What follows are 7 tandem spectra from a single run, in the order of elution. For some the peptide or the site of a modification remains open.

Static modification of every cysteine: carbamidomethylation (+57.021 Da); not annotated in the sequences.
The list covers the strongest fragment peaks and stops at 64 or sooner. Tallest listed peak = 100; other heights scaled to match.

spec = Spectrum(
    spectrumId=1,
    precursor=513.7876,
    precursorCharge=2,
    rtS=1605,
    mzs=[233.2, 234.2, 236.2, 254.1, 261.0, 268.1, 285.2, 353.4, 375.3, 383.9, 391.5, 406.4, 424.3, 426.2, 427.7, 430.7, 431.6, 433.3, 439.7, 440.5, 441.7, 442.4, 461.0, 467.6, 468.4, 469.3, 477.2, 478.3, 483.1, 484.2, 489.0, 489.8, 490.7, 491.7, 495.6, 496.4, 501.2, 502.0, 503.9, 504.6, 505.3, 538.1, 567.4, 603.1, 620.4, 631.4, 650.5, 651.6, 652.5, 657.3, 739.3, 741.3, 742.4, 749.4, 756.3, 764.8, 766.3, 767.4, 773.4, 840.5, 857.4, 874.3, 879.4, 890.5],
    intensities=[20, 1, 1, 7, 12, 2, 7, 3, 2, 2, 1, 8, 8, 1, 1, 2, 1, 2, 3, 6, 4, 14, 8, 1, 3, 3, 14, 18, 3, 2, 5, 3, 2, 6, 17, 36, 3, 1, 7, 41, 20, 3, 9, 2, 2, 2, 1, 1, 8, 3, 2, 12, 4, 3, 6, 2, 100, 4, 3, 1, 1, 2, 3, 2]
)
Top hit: FINNNAVTK(+6)
Conf.: 0.99
PTMs: a heavy SILAC label on K9; Chemical formula: C39[13C]6H73N13O14; Stretches of unproven order: A6-V7, T8-K9
Interpreted peaks:
a2	233.2
y2	254.1
b2	261.0
y4	424.3
b4	489.0
precursor-18(2+)	504.6
y5	538.1
b5	603.1
y6	652.5
b6-17	657.3
b7-17	756.3
y7	766.3
y7 M+1	767.4
b7	773.4
y8	879.4

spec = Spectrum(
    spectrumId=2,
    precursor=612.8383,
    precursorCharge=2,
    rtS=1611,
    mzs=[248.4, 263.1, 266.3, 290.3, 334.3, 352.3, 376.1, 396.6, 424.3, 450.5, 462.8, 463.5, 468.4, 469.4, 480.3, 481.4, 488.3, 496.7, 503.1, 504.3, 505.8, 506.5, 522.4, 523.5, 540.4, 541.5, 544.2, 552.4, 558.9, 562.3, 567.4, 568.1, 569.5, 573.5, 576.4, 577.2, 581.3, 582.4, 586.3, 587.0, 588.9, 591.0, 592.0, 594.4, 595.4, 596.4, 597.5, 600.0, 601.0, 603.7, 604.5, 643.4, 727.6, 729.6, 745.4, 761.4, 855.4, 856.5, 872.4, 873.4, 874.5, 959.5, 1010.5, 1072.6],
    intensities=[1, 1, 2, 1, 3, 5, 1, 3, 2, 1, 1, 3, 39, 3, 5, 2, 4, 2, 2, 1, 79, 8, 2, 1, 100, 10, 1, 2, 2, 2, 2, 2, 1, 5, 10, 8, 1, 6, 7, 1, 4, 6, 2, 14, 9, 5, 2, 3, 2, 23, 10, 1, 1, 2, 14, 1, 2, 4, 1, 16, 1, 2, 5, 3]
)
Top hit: TLHQYTGSALK(+6)
Conf.: 0.99
PTMs: a heavy SILAC label on K11; Chemical formula: C48[13C]6H87N15O17; Stretches of unproven order: T1-L2, T6-A9
Interpreted peaks:
y2	266.3
b3-18	334.3
b3	352.3
b4	480.3
b4 M+1	481.4
y9(2+)	505.8
y6	582.4
precursor-18(2+)	603.7
y7	745.4
y8-17	856.5
y8	873.4
y8 M+1	874.5
y9	1010.5
b10	1072.6

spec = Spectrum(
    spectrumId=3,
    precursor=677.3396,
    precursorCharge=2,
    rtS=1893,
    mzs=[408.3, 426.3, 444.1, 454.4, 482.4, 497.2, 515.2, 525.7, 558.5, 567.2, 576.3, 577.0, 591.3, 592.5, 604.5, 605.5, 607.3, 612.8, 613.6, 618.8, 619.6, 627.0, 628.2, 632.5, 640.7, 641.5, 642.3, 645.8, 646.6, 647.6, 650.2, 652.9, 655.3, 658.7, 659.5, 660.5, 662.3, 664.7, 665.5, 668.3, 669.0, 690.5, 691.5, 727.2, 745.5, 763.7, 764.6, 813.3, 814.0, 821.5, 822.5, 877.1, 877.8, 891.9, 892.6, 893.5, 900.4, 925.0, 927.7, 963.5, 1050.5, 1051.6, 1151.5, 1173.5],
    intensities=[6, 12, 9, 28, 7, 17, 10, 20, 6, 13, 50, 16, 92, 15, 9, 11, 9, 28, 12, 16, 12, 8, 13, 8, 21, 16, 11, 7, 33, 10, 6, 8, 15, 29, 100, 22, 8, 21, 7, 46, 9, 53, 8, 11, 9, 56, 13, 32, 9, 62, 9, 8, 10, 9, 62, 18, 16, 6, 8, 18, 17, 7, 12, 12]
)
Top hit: TTTSAAMVHCLR(+6)
Conf.: 0.99
PTMs: a heavy SILAC label on R12; Chemical formula: C48[13C]6H94N18O18S2; Stretches of unproven order: C10-L11
Interpreted peaks:
y3	454.4
y8(2+)	482.4
b6-18	515.2
y10(2+)	576.3
y4	591.3
y4 M+1	592.5
y11(2+)	627.0
precursor-18(2+)	668.3
y5	690.5
y5 M+1	691.5
b8-18	745.5
y6	821.5
y6 M+1	822.5
y7	892.6
y7 M+1	893.5
b9	900.4
y8	963.5
y9	1050.5
y9 M+1	1051.6
y10	1151.5
b11	1173.5

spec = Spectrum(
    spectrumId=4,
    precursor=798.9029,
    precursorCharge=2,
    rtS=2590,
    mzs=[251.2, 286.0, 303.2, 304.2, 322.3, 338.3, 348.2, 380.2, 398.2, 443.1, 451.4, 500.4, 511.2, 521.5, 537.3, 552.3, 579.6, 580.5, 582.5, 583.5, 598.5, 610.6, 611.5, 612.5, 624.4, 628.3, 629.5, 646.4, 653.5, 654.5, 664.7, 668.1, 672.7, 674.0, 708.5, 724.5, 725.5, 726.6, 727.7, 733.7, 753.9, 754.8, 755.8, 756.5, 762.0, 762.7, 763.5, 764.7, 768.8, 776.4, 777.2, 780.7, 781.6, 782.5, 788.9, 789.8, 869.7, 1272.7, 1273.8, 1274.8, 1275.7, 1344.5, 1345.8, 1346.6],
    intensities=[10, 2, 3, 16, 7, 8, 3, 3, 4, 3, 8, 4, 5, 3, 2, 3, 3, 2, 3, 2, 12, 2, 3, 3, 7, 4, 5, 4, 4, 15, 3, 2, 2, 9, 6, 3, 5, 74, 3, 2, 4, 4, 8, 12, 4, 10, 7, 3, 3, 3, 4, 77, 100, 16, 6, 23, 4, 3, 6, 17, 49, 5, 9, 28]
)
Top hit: no confident match

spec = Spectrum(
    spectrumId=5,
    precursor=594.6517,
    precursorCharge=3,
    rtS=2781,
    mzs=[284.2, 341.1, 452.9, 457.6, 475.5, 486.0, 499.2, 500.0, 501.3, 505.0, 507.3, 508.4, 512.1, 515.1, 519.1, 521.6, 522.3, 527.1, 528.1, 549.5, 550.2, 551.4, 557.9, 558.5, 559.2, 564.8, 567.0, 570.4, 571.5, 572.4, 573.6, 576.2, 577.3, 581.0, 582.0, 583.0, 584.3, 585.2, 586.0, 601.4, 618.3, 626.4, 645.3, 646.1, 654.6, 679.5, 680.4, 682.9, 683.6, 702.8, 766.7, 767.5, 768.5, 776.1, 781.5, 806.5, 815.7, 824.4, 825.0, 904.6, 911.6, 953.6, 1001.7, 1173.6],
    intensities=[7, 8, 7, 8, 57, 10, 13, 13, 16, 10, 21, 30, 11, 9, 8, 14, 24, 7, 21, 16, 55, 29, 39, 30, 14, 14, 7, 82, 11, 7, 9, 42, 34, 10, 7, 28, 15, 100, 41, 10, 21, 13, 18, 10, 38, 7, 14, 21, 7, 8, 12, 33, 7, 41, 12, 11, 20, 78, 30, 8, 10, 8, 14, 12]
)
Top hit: K(+6)PWLSYPHYEPPQK(+6)
Conf.: 0.99
PTMs: a heavy SILAC label on K1 and a heavy SILAC label on K14; Chemical formula: C74[13C]12H120N20O21; Stretches of unproven order: Y9-E10, P12-K14
Interpreted peaks:
y7(2+)	452.9
y4	475.5
y8(2+)	501.3
b8(2+)	508.4
y13(3+)	550.2
b9-18(2+)	581.0
y9(2+)	583.0
b5-17	601.4
b5	618.3
y10(2+)	626.4
b10-18(2+)	645.3
b10(2+)	654.6
y11(2+)	682.9
b11(2+)	702.8
y6	767.5
y6 M+1	768.5
y12(2+)	776.1
b6	781.5
b13-18(2+)	806.5
b13(2+) or y13-18(2+)	815.7
y13(2+)	824.4
y7	904.6
y8	1001.7

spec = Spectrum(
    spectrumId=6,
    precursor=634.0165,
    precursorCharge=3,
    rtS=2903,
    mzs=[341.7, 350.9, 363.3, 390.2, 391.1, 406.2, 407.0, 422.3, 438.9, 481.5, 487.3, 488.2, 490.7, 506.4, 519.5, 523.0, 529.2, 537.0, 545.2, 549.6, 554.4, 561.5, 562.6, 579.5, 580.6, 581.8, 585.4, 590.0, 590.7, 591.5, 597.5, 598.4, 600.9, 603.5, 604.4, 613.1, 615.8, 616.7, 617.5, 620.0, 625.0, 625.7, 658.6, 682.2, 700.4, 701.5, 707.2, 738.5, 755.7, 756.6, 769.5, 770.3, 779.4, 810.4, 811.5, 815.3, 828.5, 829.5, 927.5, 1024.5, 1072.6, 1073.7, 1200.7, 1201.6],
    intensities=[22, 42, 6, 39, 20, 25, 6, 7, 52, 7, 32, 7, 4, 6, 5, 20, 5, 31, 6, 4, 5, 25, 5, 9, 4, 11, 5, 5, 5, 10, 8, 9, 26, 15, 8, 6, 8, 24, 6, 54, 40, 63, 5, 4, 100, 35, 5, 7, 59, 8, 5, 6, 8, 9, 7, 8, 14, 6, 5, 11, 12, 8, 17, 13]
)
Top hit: not identified

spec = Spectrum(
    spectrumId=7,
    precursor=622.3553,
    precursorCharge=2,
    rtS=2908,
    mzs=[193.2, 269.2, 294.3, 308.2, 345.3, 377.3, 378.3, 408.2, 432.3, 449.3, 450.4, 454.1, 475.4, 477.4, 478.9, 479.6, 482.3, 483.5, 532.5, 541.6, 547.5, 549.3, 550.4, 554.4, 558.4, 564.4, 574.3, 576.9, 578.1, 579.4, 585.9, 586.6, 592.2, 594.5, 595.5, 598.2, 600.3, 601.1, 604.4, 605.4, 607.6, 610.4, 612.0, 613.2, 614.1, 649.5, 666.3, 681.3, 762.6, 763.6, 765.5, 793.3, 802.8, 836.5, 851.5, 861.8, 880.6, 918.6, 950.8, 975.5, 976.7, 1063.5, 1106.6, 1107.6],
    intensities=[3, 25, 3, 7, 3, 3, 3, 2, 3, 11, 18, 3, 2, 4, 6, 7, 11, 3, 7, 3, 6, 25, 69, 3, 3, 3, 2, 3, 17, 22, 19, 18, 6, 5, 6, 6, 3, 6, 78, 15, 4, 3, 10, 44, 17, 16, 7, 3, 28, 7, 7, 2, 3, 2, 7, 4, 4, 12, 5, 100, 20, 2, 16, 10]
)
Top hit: HMGGVLAVANIR(+6)
Conf.: 0.99
PTMs: a heavy SILAC label on R12; Chemical formula: C47[13C]6H92N18O14S; Stretches of unproven order: G4-V5
Interpreted peaks:
b2	269.2
y2	294.3
b3-18	308.2
y3	408.2
a5	454.1
b5	482.3
b6	595.5
precursor-18(2+)	613.2
y6	649.5
b7	666.3
y7	762.6
y7 M+1	763.6
b8	765.5
b9	836.5
y9	918.6
y10	975.5
y10 M+1	976.7
b11	1063.5
y11	1106.6
y11 M+1	1107.6

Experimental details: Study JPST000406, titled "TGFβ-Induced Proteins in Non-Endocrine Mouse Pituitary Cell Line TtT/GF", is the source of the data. The sample analysed here came from Mus musculus. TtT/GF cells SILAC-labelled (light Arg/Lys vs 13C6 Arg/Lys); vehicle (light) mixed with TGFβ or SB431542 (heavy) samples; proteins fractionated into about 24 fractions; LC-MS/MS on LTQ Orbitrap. Conditions of this sample: strain: TtT/GF; material: cultured cells; silac mix: vehicle (light) and SB431542 TGFβ receptor I inhibitor (heavy); fraction: fraction 21. Peptides were generated by digestion with trypsin. Recorded on LTQ Orbitrap. The fragment scans are low resolution (about ±0.5 m/z).